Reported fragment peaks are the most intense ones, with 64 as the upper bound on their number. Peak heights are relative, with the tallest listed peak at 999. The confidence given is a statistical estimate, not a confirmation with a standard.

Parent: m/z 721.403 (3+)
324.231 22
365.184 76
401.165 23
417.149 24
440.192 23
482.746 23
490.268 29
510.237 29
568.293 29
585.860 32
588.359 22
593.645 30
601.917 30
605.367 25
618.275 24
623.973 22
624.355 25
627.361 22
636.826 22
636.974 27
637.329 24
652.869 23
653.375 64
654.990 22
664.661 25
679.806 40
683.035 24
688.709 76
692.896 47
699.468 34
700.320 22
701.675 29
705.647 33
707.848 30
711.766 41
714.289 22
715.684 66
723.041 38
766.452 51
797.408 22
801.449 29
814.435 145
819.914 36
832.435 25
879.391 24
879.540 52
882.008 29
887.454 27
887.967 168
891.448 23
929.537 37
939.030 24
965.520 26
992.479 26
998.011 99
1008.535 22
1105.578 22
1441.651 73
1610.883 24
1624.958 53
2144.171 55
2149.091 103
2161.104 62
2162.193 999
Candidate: VDADHINNLIKKDEPIISK
Probability: 0.90
Other contenders: -
Theoretical neutral mass: 2161.1743 Da; Bonds covered: 9 of 18; From protein: Chaperone protein HtpG (htpG, A0A3M7L7I2); Precursor neutral mass: 2161.187 Da; Order not fixed by the main ion series: V1-A3, I6-N8, D13-S18
Explained peaks: 2162.19 [p], 1624.96 [y14], 929.54 [y8], 585.86 [y10²⁺], 801.45 [y7], 992.48 [b9], 939.03 [y16²⁺], 879.39 [b8], 401.17 [b4], 1008.54 [b18²⁺], 1105.58 [b10]

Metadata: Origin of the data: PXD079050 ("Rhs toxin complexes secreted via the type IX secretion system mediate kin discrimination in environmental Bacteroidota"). organism=Chryseobacterium nematophagum. Recorded for this sample: material: culture supernatant (secreted proteins); genotype: wild type; time: overnight culture; extract: TCA precipitation. The peptides come from proteins digested with trypsin. Tandem mass spectra were obtained on timsTOF HT.